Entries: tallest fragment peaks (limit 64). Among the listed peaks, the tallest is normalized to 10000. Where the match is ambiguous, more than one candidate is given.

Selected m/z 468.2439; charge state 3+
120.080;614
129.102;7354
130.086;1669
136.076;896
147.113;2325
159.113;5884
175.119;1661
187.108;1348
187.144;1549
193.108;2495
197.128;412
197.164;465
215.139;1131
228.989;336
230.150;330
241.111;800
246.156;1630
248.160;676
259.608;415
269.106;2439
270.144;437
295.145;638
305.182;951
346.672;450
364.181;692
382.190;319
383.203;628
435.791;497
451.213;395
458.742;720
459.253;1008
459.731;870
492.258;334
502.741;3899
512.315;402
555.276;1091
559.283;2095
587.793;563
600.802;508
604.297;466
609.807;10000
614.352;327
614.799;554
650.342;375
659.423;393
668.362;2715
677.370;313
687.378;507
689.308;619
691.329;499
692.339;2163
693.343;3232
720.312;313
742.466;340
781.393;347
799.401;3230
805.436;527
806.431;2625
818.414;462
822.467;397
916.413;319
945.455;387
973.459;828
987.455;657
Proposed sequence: HEHNVVSSQIPR
Estimated confidence: 85%
PTMs: none
Chemical formula: C59H95N21O19
Mass error: -1.0 ppm
Bond coverage: 3 of 11
Observed mass: 1401.710 Da
Residues the ladder does not order: H1-N4, S7-P11
Explained peaks: y1 175.119 | b4^2 259.608 | b11^2 614.799 | y6 687.378

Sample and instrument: Sample details: organism: Metallosphaera javensis and Candidatus Micrarchaeota ARM-1; material: whole cells; treatment: co-culture with symbiont ARM-1. Proteins were subjected to digestion with trypsin. Tandem mass spectra were obtained on Orbitrap Exploris 480 by means of HCD fragmentation.